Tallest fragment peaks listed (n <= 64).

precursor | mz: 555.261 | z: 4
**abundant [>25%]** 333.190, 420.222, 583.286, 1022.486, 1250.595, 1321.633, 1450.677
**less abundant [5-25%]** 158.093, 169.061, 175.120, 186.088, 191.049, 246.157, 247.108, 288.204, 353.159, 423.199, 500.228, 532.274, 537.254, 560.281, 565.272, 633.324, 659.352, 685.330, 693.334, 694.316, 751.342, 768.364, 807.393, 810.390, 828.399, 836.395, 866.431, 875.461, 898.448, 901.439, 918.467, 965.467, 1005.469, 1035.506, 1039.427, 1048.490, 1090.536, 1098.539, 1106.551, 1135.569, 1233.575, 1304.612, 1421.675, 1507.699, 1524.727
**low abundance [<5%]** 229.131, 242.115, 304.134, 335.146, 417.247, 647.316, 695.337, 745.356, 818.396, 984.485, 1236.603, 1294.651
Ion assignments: 175.120: y1, 246.157: y2, 333.190: y3, 420.222: y4, 583.286: y5, 768.364: y7, 745.356: y14++, 353.159: b3, 500.228: b4, 828.399: b7, 965.467: b8, 1022.486: b9, 1135.569: b10, 1250.595: b11, 1321.633: b12, 1450.677: b13, 1507.699: b14, 158.093: y1-NH3, 229.131: y2-NH3, 565.272: y5-H2O, 693.334: y6-H2O, 694.316: y6-NH3, 751.342: y7-NH3, 335.146: b3-H2O, 810.390: b7-H2O, 1233.575: b11-NH3, 1304.612: b12-NH3, 186.088: GQ internal, 423.199: HGLD internal
Likeliest peptide: NTHFQTVHGLDAEGQYSSAR
Certainty: 99%
Modified residues: none
Elemental formula: C94H140N30O33
Calculated mass: 2217.0199 Da
Source protein: serine-type D-Ala-D-Ala carboxypeptidase (dacA, A0A7H8UMW0)
Position in protein: 173-192

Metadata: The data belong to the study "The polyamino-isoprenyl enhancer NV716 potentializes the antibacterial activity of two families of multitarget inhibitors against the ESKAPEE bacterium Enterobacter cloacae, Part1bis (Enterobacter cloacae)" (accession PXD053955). Source species: Enterobacter cloacae. Conditions of this sample: strain: ATCC 23355; material: cell lysate; extract: streptavidin enrichment of click-labelled proteins. Digestion of the proteins employed trypsin. For these measurements the instrument was Q Exactive Plus. The software merged each recognised isotope cluster into one peak at charge 1.